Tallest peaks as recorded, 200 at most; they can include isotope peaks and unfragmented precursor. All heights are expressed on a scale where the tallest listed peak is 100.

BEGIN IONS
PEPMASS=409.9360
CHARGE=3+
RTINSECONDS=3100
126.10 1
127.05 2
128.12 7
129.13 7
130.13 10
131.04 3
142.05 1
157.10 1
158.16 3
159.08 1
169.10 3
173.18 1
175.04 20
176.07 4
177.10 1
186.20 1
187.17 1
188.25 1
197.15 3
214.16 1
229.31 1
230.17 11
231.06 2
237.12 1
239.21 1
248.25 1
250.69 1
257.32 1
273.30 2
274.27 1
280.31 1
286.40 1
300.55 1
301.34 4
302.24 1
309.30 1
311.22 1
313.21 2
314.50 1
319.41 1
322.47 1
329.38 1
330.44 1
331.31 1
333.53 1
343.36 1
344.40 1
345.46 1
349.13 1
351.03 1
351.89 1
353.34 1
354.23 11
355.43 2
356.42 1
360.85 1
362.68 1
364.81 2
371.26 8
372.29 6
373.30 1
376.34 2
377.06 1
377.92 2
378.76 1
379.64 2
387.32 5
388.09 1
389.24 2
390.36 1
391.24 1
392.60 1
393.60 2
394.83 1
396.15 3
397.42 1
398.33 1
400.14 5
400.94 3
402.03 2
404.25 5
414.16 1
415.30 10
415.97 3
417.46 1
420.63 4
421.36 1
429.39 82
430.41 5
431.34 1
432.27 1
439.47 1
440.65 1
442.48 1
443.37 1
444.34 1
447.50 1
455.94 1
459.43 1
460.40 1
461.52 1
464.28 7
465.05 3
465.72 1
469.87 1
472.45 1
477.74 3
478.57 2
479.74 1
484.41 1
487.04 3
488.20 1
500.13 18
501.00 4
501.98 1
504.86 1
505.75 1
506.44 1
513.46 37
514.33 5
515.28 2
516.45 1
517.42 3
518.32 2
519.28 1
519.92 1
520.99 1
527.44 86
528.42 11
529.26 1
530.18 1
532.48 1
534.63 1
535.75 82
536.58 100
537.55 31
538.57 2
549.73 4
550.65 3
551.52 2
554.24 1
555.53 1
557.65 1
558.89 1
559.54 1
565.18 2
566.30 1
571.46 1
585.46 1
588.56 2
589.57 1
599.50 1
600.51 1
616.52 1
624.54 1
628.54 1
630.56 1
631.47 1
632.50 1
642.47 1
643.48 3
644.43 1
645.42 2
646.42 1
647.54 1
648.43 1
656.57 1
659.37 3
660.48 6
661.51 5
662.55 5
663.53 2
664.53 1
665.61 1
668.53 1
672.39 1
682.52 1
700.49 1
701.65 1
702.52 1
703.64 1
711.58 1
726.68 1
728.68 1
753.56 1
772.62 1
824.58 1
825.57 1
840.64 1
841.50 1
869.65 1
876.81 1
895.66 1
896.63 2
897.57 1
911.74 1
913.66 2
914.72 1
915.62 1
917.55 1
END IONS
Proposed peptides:
  [TMT6plex]-AAQK[TMT6plex]PVR - almost certain, 99%
PTMs: a TMT 6/10/11-plex tag on the N-terminus and a TMT 6/10/11-plex tag on K4
Calculated monoisotopic mass: 1226.7865 Da
Precursor mass error: -0.3 ppm
Explained intensity: 21%
Source protein: Large ribosomal subunit protein uL24 (rplX, Q31L18)
Location: 2-8
Protein's organism: Synechococcus elongatus
Order taken from the database: A2-Q3
Peak labels:
ion	m/z
y1	175.04
b1	301.34
b2-H2O or y3-NH3	354.23
y4++	364.81
y3	371.26
y6++	464.28
b5++	477.74
b3	500.13
b3 isotope	501.00
b6++	527.44

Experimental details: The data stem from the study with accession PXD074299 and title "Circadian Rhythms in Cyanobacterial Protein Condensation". The origin of the sample is Synechococcus elongatus PCC 7942 = FACHB-805. Experimental condition: strain: PCC 7942; time: dusk; extract: insoluble pellet fraction. Digest: trypsin. Instrument: Orbitrap Fusion Lumos, CID. The fragment scans are low resolution (about ±0.5 m/z).